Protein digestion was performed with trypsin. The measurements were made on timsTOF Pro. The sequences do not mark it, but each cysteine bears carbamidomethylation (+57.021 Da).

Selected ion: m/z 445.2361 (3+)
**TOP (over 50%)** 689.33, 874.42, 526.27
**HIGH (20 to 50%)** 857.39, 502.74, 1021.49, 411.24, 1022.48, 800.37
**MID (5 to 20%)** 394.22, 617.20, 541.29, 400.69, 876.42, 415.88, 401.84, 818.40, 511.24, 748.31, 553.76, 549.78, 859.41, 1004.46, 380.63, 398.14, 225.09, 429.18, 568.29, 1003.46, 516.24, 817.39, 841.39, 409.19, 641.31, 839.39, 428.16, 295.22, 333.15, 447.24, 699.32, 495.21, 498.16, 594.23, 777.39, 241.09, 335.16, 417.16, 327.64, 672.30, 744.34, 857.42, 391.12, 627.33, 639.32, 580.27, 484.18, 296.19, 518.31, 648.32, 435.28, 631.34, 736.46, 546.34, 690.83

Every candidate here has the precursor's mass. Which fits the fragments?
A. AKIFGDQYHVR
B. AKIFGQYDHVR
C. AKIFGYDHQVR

Option B. Tally of matched b and y ions: 6 for A, 8 for B and 5 for C.

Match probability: 0.99
Peak labels: 689.33 y5 | 874.42 y7 | 526.27 y4 | 857.39 y7-NH3 | 502.74 y8-NH3^2 | 1021.49 y8 | 411.24 y3 | 800.37 y6-NH3 | 394.22 y3-NH3 | 400.69 y6-NH3^2 | 511.24 y8^2 | 1004.46 y8-NH3 | 1003.46 y8-H2O | 817.39 y6 | 409.19 y6^2 | 295.22 b3-H2O | 333.15 internal-FGQ | 672.30 y5-NH3 | 296.19 b3-NH3